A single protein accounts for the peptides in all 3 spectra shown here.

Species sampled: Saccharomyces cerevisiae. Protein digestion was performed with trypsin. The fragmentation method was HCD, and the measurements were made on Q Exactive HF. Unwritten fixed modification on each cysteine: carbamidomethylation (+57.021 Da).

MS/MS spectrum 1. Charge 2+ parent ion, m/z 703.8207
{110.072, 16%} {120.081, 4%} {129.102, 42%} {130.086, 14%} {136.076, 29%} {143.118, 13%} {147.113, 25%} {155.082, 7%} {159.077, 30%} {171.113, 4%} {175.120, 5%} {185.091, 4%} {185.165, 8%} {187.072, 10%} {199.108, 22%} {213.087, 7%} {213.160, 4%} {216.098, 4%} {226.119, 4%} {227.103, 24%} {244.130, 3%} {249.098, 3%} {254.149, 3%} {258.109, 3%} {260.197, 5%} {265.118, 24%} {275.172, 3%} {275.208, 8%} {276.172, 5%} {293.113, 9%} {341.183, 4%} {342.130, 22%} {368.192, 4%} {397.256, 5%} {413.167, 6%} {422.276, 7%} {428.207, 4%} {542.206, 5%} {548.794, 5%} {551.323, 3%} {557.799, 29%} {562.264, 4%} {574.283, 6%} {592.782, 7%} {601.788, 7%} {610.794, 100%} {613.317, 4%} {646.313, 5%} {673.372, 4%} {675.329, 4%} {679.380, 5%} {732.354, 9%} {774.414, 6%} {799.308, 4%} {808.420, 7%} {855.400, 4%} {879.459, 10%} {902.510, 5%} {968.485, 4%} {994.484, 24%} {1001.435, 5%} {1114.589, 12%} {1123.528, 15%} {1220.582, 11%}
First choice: DAPEDAEQEFKK
Match confidence: 0.90
Identified fragments:
147.113: y1
275.208: y2
422.276: y3
551.323: y4
679.380: y5
808.420: y6
879.459: y7
994.484: y8
1123.528: y9
562.264: y9²⁺
1220.582: y10
610.794: y10²⁺
646.313: y11²⁺
187.072: b2
413.167: b4
129.102: y1-H2O
130.086: y1-NH3
601.788: y10-H2O²⁺
159.077: a2
199.108: internal PE-CO
227.103: internal PE
258.109: internal EQ
276.172: internal FK
342.130: internal PED
542.206: internal PEDAE
120.081: imm F

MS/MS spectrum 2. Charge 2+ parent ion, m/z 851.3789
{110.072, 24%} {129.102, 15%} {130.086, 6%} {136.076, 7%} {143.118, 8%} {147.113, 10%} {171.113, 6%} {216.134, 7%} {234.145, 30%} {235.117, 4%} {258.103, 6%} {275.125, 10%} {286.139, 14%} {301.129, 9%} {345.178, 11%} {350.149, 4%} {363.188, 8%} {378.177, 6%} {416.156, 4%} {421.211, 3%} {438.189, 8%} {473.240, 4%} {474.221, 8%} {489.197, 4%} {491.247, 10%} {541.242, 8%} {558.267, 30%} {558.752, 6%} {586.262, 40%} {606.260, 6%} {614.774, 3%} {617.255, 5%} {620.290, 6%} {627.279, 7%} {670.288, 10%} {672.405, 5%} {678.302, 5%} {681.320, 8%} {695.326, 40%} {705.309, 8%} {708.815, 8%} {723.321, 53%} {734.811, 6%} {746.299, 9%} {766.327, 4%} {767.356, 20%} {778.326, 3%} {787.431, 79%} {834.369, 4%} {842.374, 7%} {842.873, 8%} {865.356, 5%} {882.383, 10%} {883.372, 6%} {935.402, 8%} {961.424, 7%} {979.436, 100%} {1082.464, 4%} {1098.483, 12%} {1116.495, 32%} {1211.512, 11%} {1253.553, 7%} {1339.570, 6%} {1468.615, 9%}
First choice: GLDYHHPDFEQESK
Match confidence: 0.99
Identified fragments:
147.113: y1
234.145: y2
363.188: y3
491.247: y4
620.290: y5
767.356: y6
882.383: y7
979.436: y8
1116.495: y9
558.752: y9²⁺
1253.553: y10
627.279: y10²⁺
708.815: y11²⁺
766.327: y12²⁺
171.113: b2
286.139: b3
586.262: b5
723.321: b6
935.402: b8
1082.464: b9
1211.512: b10
606.260: b10²⁺
1339.570: b11
670.288: b11²⁺
1468.615: b12
734.811: b12²⁺
778.326: b13²⁺
129.102: y1-H2O
130.086: y1-NH3
216.134: y2-H2O
345.178: y3-H2O
473.240: y4-H2O
474.221: y4-NH3
865.356: y7-NH3
961.424: y8-H2O
1098.483: y9-H2O
705.309: b6-H2O
143.118: a2
558.267: a5
695.326: a6
842.374: p-H2O²⁺
842.873: p-NH3²⁺
235.117: internal HP
275.125: internal HH
301.129: internal YH
350.149: internal HPD
416.156: internal DYH
438.189: internal YHH
489.197: internal PDFE
617.255: internal PDFEQ
746.299: internal PDFEQE
110.072: imm H
136.076: imm Y

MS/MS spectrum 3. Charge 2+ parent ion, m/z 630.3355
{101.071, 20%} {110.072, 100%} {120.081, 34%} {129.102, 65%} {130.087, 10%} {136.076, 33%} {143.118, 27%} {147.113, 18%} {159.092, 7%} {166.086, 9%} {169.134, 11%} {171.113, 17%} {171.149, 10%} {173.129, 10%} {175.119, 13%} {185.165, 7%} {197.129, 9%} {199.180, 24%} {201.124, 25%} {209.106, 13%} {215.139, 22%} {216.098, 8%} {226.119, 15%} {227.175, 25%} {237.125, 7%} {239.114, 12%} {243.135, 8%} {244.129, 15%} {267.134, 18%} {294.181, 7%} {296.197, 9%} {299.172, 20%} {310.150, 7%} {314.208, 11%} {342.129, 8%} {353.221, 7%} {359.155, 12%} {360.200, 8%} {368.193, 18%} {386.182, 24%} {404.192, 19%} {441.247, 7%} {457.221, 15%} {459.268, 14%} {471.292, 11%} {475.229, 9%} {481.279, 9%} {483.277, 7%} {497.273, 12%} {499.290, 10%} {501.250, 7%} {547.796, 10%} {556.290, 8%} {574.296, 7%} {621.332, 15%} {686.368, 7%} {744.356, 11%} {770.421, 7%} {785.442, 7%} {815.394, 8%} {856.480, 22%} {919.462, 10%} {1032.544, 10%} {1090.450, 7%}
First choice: KDDLTIVAHTF
Match confidence: 0.99
Identified fragments:
166.086: y1
267.134: y2
404.192: y3
475.229: y4
574.296: y5
244.129: b2
359.155: b3
686.368: b6
785.442: b7
856.480: b8
497.273: b9²⁺
547.796: b10²⁺
386.182: y3-H2O
457.221: y4-H2O
556.290: y5-H2O
770.421: y7-H2O
226.119: b2-H2O
342.129: b3-NH3
621.332: p-H2O²⁺
296.197: internal TIV-H2O
310.150: internal AHT
314.208: internal TIV
110.072: imm H
120.081: imm F

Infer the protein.
Heat shock protein homolog SSE1 (SSE1, P32589).

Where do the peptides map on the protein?
GLDYHHPDFEQESK (73-86), DAPEDAEQEFKK (512-523), KDDLTIVAHTF (530-540).

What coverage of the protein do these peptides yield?
Together they cover 37 out of 693 residues (5%).